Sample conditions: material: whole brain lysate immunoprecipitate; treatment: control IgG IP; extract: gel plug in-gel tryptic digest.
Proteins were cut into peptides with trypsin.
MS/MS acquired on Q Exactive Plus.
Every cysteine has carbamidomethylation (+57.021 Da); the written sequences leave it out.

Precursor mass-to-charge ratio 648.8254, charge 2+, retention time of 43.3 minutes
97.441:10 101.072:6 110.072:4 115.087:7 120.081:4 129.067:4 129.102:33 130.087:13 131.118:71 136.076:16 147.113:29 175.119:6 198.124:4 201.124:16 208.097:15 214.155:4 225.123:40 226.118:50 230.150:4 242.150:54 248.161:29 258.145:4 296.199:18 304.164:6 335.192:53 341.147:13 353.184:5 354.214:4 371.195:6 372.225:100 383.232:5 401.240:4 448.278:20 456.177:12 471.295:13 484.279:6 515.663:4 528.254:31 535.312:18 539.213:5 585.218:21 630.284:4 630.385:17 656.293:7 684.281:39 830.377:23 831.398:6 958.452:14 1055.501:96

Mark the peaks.
147.113	y1 +K
372.225	y3 +PQ
471.295	y4 +V
958.452	y8
1055.501	y9 +P
528.254	y9++
242.150	b2 +LQ
129.102	y1-H2O
130.087	y1-NH3
258.145	y2-NH3
354.214	y3-H2O
225.123	b2-NH3
214.155	a2
198.124	int QP-CO
226.118	int QP
341.147	int PQD
456.177	int PQDD
585.218	int PQDDE
684.281	int PQDDEV
101.072	immonium Q

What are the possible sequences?
#1 LQPQDDEVPQK (very high, 99%)

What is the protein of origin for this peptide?
mRNA cap guanine-N(7) methyltransferase (Rnmt, Q9D0L8), residues 116 to 126.

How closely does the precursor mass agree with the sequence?
+0.4 ppm, based on a calculated m/z of 648.8251.

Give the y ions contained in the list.
y1, y3, y4, y8 and y9.

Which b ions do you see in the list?
b2.